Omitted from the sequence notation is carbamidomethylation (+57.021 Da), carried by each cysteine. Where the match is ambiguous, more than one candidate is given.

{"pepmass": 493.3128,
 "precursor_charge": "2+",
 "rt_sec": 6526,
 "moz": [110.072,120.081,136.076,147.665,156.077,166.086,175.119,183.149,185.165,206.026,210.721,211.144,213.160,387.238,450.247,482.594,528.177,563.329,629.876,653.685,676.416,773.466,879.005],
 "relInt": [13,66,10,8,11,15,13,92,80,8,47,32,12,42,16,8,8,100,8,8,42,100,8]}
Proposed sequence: VLPIIQFR
Confidence in the match: very high, 99%
Modified residues: none
Mass error: -1.0 ppm
Source protein: DCC-interacting protein 13-beta (APPL2, Q8NEU8)
Residues: 112-119
Organism: Homo sapiens
Stretches of unproven order: V1-L2, Q6-F7
Peaks accounted for: {"773.466": "y6+", "563.329": "y4+", "183.149": "internal LP-CO", "185.165": "a2+", "120.081": "immonium F", "676.416": "y5+", "387.238": "y6++", "211.144": "internal LP", "450.247": "y3+", "175.119": "y1+", "213.160": "b2+"}

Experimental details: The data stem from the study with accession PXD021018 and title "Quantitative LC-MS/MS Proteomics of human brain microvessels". Organism of origin: Homo sapiens. Conditions of this sample: material: brain microvessels; extract: tryptic peptides (FASP). Digest: trypsin. Note that the data were acquired on Q Exactive HF with HCD fragmentation.